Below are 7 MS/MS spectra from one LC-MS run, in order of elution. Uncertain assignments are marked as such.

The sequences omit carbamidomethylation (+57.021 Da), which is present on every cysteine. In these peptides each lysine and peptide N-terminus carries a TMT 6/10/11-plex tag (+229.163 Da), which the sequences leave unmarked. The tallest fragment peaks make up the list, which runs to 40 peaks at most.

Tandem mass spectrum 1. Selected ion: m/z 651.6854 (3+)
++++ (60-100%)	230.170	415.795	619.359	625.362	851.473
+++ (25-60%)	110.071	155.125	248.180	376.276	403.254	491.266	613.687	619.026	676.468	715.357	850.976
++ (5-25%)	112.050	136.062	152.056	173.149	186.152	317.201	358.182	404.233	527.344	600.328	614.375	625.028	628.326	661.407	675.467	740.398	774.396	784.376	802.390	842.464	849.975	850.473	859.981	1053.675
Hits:
1. SSSHSSPGS[Phospho]PKK, probability 0.99
Explained intensity: 53%; Bond coverage: 8 of 11; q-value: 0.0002; From protein: Zinc finger CCHC domain-containing protein 8 (ZCCHC8, Q6NZY4); Measured neutral mass: 1952.034 Da
Ions assigned:
110.071	imm(H)
230.170	tag ion
317.201	b1+
358.182	b5++
376.276	y1+
404.233	b2+
415.795	y3++
491.266	b3+
527.344	y6-H3PO4++
600.328	a4+
614.375	y8-H3PO4++
619.026	p-H3PO4+++
619.359	p-H3PO4+++ M+1
628.326	b4+
715.357	b5+
740.398	b11-H3PO4++
774.396	a6+
784.376	b6-H2O+
802.390	b6+
1053.675	y6-H3PO4+

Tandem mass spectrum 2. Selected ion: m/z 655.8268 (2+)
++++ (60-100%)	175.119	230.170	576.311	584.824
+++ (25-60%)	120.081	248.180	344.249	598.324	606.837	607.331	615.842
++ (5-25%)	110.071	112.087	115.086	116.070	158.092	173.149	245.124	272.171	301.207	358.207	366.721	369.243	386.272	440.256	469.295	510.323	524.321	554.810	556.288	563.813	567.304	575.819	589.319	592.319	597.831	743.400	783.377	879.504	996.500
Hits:
1. RTTS[Phospho]FFSR, probability 0.35
2. RT[Phospho]TSFFSR, probability 0.30
3. RTT[Phospho]SFFSR, probability 0.25
From protein: FERM domain-containing protein 8 (FRMD8, Q9BZ67); Measured neutral mass: 1309.639 Da
Ions assigned (best match):
112.087	imm(R-NH3)
120.081	imm(F)
158.092	y1-NH3+
175.119	y1+
230.170	tag ion
245.124	y2-NH3+
386.272	b1+
556.288	y4+
606.837	p-H3PO4++

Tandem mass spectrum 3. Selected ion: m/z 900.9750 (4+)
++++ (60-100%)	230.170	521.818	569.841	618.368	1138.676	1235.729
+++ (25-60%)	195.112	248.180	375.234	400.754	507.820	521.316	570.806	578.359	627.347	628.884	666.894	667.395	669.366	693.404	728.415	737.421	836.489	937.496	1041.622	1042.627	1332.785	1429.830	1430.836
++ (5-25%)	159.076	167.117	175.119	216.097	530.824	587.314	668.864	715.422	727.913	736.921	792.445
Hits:
1. S[Phospho]KGSLEITESQSADAEPPPPPKPDLSR, probability 0.60
2. SKGS[Phospho]LEITESQSADAEPPPPPKPDLSR, probability 0.40
From protein: Palmitoyltransferase ZDHHC5 (ZDHHC5, Q9C0B5); Measured neutral mass: 3599.871 Da
Ions assigned (best match):
159.076	internal SA
167.117	internal PP-CO
175.119	y1+
195.112	internal PP
216.097	internal SQ
230.170	tag ion
375.234	y3+
400.754	b4-H3PO4++
521.316	y7++
521.818	b6-H3PO4++
569.841	y8++
570.806	b6++
578.359	b7-H3PO4++
587.314	y5+
618.368	y9++
627.347	b7++
628.884	b8-H3PO4++
666.894	y10++
667.395	internal PKPD
668.864	b8-H2O++
669.366	b8-H2O++ M+1
693.404	b9-H3PO4++
715.422	y11++
736.921	b10-H3PO4++
737.421	b10-H3PO4++ M+1
937.496	b14-H3PO4++
1041.622	y7+
1042.627	b6-H3PO4+
1138.676	y8+
1235.729	y9+
1332.785	y10+
1429.830	y11+
1430.836	y11+ M+1

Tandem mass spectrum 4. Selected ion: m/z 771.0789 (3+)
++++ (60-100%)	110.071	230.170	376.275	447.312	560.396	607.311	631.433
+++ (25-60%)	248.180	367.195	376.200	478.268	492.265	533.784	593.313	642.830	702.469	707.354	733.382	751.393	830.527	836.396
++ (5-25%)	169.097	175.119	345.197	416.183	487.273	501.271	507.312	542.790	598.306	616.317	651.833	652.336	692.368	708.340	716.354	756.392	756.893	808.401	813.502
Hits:
1. YRS[Phospho]DIHTEAVQAALAK, probability 0.75
2. YRSDIHT[Phospho]EAVQAALAK, probability 0.25
From protein: Disco-interacting protein 2 homolog B (DIP2B, Q9P265); Measured neutral mass: 2310.215 Da
Ions assigned (best match):
110.071	imm(H)
230.170	tag ion
367.195	b4-H3PO4++
376.275	y1+
416.183	b4++
447.312	y2+
492.265	b6-H3PO4++
542.790	b7-H3PO4++
560.396	y3+
607.311	b8-H3PO4++
631.433	y4+
642.830	b9-H3PO4++
692.368	b10-H3PO4++
702.469	y5+
733.382	b4-H3PO4+
756.392	b11-H3PO4++
756.893	b11-H3PO4++ M+1
813.502	y6-NH3+
830.527	y6+

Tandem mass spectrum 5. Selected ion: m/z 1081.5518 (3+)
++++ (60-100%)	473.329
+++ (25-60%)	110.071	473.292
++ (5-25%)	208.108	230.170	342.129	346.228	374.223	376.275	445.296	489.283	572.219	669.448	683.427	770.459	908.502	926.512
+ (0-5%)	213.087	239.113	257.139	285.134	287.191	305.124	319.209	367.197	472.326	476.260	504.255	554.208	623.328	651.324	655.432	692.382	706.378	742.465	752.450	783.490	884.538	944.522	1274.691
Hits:
1. GSVPLSSSPPATHFPDET[Phospho]EITNPVPK, probability 0.55
2. GSVPLSSSPPAT[Phospho]HFPDETEITNPVPK, probability 0.25
3. GSVPLSSS[Phospho]PPATHFPDETEITNPVPK, probability 0.05
4. another sequence or form, probability 0.15
From protein: DNA topoisomerase 2-alpha (TOP2A, P11388); Measured neutral mass: 3241.634 Da
Ions assigned (best match):
110.071	imm(H)
213.087	internal PD
230.170	tag ion
239.113	internal TH
257.139	internal HF-CO
285.134	internal HF
287.191	b1+
342.129	internal PDE
346.228	a2+
367.197	internal PPAT
374.223	b2+
376.275	y1+
445.296	a3+
473.292	b3+
473.329	y2+
504.255	internal PPATH
651.324	internal PPATHF
655.432	a5+
669.448	y4+
683.427	b5+
742.465	a6+
752.450	b6-H2O+
770.459	b6+
783.490	y5+
884.538	y6+
926.512	b8-H2O+
944.522	b8+

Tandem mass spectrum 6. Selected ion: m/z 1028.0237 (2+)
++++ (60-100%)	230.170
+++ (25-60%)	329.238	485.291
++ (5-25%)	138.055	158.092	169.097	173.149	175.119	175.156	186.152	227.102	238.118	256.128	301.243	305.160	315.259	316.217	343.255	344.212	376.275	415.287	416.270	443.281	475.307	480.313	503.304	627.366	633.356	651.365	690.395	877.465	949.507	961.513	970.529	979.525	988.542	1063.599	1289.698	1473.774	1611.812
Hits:
1. VSSPS[Phospho]PELGTTPASIFR, probability 0.75
2. VSS[Phospho]PSPELGTTPASIFR, probability 0.10
3. another sequence or form, probability 0.15
From protein: GAS2-like protein 1 (GAS2L1, Q99501); Measured neutral mass: 2054.033 Da
Ions assigned (best match):
158.092	y1-NH3+
175.119	y1+
230.170	tag ion
238.118	internal PAS-H2O
256.128	internal PAS
301.243	a1+
305.160	y2-NH3+
329.238	b1+
416.270	b2+
475.307	a3+
485.291	b3-H2O+
503.304	b3+
690.395	y6+
949.507	y9+

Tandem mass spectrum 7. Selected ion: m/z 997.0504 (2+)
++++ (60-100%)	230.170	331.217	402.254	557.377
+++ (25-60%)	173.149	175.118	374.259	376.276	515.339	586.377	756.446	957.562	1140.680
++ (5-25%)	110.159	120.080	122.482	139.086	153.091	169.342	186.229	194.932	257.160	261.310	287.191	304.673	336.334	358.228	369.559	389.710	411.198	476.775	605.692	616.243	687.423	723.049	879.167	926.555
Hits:
1. TALATS[Phospho]PITVGDLGIVR, probability 0.95
Explained intensity: 56%; Bond coverage: 7 of 16; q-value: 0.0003; From protein: Probable splicing factor YJU2B (YJU2B, P13994); Measured neutral mass: 1992.086 Da
Ions assigned:
175.118	y1+
230.170	tag ion
257.160	y2-NH3+
331.217	b1+
374.259	a2+
402.254	b2+
515.339	b3+
557.377	y5+
586.377	b4+
687.423	b5+
756.446	b6-H3PO4+

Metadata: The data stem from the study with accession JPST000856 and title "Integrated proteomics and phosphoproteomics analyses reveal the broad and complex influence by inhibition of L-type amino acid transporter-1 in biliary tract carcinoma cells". The origin of the sample is Homo sapiens. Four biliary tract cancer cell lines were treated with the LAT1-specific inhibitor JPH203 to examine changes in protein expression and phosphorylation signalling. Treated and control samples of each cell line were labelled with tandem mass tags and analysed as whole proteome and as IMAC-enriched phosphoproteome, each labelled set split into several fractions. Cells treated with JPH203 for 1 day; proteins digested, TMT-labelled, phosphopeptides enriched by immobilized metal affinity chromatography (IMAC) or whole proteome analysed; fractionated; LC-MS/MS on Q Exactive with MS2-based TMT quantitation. Proteins were subjected to digestion with trypsin. Recorded on Q Exactive.